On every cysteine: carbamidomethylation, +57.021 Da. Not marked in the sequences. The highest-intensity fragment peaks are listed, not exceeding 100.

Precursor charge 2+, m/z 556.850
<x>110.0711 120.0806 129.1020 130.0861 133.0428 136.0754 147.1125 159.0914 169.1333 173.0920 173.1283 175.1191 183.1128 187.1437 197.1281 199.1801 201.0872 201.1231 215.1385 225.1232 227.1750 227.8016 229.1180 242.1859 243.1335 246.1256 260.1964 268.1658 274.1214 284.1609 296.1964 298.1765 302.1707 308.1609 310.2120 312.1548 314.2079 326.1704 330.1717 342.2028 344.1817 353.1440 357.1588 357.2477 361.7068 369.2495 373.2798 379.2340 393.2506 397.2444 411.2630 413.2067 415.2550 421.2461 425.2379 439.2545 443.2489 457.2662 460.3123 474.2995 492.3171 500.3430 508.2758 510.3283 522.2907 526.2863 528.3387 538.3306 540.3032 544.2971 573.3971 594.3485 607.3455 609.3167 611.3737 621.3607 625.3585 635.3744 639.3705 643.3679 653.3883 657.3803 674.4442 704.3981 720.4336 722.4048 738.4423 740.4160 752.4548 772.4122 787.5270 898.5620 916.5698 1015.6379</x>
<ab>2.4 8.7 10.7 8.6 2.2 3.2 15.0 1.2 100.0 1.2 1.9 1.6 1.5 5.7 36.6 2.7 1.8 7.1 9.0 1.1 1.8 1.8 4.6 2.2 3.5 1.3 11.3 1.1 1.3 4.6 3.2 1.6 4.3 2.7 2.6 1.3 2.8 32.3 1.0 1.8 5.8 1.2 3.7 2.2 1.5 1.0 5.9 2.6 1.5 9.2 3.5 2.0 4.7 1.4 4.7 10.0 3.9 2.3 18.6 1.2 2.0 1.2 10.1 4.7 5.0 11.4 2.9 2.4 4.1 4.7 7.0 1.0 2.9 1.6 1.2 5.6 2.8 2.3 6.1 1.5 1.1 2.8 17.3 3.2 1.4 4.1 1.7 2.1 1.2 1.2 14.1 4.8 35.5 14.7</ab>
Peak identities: 147.1125: y1, 260.1964: y2, 373.2798: y3, 460.3123: y4, 573.3971: y5, 674.4442: y6, 787.5270: y7, 916.5698: y8, 1015.6379: y9, 197.1281: b2, 326.1704: b3, 439.2545: b4, 540.3032: b5, 653.3883: b6, 740.4160: b7, 129.1020: y1-H2O, 130.0861: y1-NH3, 242.1859: y2-H2O, 898.5620: y8-H2O, 308.1609: b3-H2O, 421.2461: b4-H2O, 522.2907: b5-H2O, 635.3744: b6-H2O, 722.4048: b7-H2O, 169.1333: a2, 298.1765: a3, 173.1283: internal IS-CO, 183.1128: internal IS-H2O, 187.1437: internal IT-CO, 199.1801: internal LL-CO, 201.1231: internal IS, 215.1385: internal IT, 225.1232: internal EI-H2O, 227.1750: internal LL, 229.1180: internal VE, 243.1335: internal EI, 284.1609: internal TIS-H2O, 296.1964: internal ISL-H2O, 302.1707: internal TIS, 314.2079: internal ISL, 342.2028: internal VEI, 344.1817: internal EIT, 415.2550: internal ITIS, 443.2489: internal VEIT, 457.2662: internal EITI
Call: PVEITISLLK
How sure: 0.99
Alternative assignments: nothing close
Explained intensity: 76%
Protein: UMP-CMP kinase (Cmpk1, Q9DBP5)
Neutral mass: 1111.685 Da
Cleavage: one end was not made by the enzyme
Residues the ladder does not order: none

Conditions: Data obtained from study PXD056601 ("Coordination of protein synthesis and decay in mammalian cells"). Sample organism: Mus musculus. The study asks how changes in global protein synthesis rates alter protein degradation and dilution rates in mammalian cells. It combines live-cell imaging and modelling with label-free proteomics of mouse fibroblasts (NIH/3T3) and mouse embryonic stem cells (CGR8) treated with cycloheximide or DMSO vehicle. The digesting enzyme was trypsin. The fragmentation method was HCD, and the measurements were made on Orbitrap Exploris 480.